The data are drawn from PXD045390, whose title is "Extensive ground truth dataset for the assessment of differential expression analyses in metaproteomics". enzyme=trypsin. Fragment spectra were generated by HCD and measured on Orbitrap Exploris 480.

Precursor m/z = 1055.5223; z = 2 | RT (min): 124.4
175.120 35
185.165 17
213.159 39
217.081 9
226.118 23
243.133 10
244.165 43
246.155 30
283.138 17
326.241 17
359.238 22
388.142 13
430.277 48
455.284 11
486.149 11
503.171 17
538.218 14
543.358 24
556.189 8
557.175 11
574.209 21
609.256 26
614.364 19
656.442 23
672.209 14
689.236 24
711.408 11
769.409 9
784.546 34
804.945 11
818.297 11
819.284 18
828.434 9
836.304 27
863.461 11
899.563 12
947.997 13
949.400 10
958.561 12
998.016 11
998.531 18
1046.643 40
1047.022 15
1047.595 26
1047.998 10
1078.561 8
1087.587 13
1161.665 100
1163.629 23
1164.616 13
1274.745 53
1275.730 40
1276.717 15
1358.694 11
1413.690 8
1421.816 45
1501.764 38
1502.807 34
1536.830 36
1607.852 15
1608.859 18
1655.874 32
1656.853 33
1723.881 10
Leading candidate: DTGNDADFIDFDKLIAIAR 0.99
Mods: none | Monoisotopic mass: 2109.0378 Da | Matched intensity: 55% | Bonds covered: 17 of 18 | Neutral mass: 2109.030 Da
Interpreted peaks: y1 175.120, b2 217.081, y2 246.155, y3 359.238, b4 388.142, y4 430.277, b5-NH3 486.149, b5 503.171, y5 543.358, b6-H2O 556.189, b6-NH3 557.175, b6 574.209, y6 656.442, b7-NH3 672.209, b7 689.236, y12^2 711.408, y7 784.546, b8-H2O 818.297, b8-NH3 819.284, b8 836.304, y8 899.563, b9 949.400, y18^2 998.016, y9 1046.643, precursor-NH3^2 1047.022, y10 1161.665, y11 1274.745, y12 1421.816, y13 1536.830, y14 1607.852, y14 M+1 1608.859